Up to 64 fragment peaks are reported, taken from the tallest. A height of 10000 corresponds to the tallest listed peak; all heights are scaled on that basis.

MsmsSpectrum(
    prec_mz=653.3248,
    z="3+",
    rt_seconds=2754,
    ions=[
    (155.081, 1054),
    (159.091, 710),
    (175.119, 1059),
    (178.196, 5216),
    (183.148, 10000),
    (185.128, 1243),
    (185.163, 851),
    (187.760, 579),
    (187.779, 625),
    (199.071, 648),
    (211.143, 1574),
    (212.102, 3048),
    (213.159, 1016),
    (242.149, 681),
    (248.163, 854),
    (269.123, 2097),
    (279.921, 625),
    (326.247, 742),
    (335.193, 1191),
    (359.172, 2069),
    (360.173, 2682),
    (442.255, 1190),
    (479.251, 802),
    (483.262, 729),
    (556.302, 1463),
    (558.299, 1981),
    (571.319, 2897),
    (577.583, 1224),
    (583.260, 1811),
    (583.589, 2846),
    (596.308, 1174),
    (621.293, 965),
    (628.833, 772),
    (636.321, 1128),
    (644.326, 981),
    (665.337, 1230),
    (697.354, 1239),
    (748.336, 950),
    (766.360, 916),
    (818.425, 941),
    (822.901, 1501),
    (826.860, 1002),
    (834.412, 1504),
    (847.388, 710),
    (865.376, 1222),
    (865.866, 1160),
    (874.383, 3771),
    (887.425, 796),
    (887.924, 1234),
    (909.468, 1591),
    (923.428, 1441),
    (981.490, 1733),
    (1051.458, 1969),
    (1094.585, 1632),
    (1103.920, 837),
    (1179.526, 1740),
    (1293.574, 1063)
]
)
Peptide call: IAELC[Carbamidomethyl]DDPKERDDILR
Probability: 0.90
PTMs: carbamidomethylation on C5; Calculated monoisotopic mass: 1956.9575 Da; Mass error: -2.5 ppm; Intensity explained: 12%; From protein: Vinculin (VCL, P18206); Species: Homo sapiens; Precursor neutral mass: 1956.953 Da; Residues the ladder does not order: I1-A2, C5-D6, P8-L15
Explained peaks: 175.119 is y1, 185.128 is b2, 571.319 is y9(2+), 628.833 is y10(2+), 766.360 is y12(2+), 822.901 is y13(2+), 887.425 is y14(2+), 887.924 is y14(2+) isotope

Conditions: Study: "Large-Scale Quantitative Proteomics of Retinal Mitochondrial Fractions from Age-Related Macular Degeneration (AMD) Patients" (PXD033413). Source organism: Homo sapiens. The sample: material: retinal pigment epithelium, organelle-enriched fraction; clinical group: no AMD (Minnesota Grading System stage 1). Digested with trypsin. Spectrometer: Orbitrap Fusion Lumos.